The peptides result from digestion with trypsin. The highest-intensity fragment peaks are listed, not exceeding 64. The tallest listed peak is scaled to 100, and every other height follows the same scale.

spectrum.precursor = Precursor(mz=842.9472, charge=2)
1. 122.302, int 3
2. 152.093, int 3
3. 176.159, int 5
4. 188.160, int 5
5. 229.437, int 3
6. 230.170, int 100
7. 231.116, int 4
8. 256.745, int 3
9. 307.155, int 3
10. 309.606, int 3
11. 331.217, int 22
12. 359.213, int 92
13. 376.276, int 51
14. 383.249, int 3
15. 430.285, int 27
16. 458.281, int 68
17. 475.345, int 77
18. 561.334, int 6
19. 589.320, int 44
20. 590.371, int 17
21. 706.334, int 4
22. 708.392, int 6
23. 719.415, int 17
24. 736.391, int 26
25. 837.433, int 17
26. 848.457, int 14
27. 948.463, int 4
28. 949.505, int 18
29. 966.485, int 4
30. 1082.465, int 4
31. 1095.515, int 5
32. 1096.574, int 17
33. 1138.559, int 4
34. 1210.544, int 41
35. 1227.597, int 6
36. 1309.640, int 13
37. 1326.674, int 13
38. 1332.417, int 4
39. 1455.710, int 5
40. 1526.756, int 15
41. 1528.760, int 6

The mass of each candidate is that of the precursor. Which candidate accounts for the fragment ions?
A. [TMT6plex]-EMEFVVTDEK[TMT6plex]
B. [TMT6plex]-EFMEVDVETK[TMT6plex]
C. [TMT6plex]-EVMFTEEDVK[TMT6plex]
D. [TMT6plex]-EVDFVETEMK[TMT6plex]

C ([TMT6plex]-EVMFTEEDVK[TMT6plex]). Match counts for b and y ions: 4 for A, 4 for B, 16 for C and 6 for D.

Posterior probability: 0.99
Peak annotations: 230.170 intact tag, 359.213 b1+, 475.345 y2+, 458.281 b2+, 376.276 y1+, 589.320 b3+, 1210.544 b8+, 430.285 a2+, 736.391 b4+, 331.217 a1+, 949.505 y6+, 1096.574 y7+, 719.415 y4+, 837.433 b5+, 590.371 y3+, 848.457 y5+, 1326.674 y9+, 708.392 a4+, 561.334 a3+, 1095.515 b7+, 948.463 b6-H2O+, 966.485 b6+, 231.116 VM internal